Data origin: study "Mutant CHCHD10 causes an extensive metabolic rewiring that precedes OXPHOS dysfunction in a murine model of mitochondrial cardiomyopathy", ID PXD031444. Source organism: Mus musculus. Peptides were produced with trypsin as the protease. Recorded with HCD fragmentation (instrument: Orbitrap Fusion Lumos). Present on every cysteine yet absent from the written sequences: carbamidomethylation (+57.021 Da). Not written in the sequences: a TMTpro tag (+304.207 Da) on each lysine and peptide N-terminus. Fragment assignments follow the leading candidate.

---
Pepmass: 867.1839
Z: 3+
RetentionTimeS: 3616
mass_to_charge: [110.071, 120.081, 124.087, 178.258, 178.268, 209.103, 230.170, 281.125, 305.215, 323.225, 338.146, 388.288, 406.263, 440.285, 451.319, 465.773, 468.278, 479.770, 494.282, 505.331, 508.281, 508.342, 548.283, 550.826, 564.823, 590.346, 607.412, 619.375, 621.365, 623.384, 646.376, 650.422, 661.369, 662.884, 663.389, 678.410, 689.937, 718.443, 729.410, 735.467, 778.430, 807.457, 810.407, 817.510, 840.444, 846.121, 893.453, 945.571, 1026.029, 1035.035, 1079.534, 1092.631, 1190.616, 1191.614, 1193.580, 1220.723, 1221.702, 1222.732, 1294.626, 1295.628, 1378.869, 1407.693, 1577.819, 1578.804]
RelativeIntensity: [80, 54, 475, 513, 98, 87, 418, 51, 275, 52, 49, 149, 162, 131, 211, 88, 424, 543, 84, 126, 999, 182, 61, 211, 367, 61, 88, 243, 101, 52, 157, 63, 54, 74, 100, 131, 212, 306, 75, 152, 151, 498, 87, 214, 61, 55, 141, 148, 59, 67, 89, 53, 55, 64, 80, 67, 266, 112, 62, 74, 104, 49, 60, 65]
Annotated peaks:
451.319  y1
508.342  y2
607.412  y3
735.467  y5
1378.869  y8
689.937  y8++
406.263  b1
505.331  b2
619.375  b3
718.443  b4
817.510  b5
945.571  b6
1092.631  b7
120.081  F immonium
305.215  intact tag
Best hit: TVNVVQFEPNKGAVGK
Est. probability: 99%
Close rivals: n/a
Modified residues: only the fixed ones; Precursor mass error: -0.6 ppm; Matched intensity: 24%; Bonds covered: 12 of 15; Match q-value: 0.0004; Organism: Mus musculus; Stretches of unproven order: P9-K11, G12-A13